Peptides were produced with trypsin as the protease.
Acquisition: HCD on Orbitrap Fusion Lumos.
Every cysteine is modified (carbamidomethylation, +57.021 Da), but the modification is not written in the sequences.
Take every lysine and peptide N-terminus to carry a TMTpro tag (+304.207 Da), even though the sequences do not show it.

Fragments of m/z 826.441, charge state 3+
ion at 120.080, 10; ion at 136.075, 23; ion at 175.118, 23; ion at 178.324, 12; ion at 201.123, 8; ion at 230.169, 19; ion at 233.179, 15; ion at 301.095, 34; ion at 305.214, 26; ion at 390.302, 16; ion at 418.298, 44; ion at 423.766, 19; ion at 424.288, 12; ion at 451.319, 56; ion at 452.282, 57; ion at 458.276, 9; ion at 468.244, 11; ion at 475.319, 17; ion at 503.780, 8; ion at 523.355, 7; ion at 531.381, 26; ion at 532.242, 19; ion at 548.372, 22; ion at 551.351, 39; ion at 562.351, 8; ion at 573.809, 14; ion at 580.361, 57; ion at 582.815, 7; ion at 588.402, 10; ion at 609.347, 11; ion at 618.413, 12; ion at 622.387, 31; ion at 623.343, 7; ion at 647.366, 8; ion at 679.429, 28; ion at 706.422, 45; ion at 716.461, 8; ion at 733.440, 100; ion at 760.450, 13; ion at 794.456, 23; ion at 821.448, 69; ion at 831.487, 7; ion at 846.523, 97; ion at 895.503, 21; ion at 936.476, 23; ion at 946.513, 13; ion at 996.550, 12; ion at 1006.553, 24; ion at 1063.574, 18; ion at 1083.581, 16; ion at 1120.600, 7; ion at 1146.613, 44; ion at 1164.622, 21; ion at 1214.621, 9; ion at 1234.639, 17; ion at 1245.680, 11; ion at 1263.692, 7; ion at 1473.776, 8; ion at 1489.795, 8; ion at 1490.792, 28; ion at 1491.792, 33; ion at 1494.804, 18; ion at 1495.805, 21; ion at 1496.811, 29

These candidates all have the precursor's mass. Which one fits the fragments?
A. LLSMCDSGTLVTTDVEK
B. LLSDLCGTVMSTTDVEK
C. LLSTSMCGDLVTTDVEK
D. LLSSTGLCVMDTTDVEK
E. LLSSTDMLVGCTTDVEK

B = LLSDLCGTVMSTTDVEK. Ion matches (b and y): 9 for A, 17 for B, 9 for C, 9 for D and 9 for E.

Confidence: 99%
Assignments: 451.319 (y(1)), 580.361 (y(2)), 679.429 (y(3)), 794.456 (y(4)), 895.503 (y(5)), 996.550 (y(6)), 1083.581 (y(7)), 1214.621 (y(8)), 418.298 (b(1)), 531.381 (b(2)), 618.413 (b(3)), 733.440 (b(4)), 846.523 (b(5)), 1006.553 (b(6)), 1063.574 (b(7)), 1164.622 (b(8)), 1263.692 (b(9)), 562.351 (y(2)-18), 1146.613 (b(8)-18), 1245.680 (b(9)-18), 390.302 (a(1)), 201.123 (internal LS), 305.214 (cleaved tag)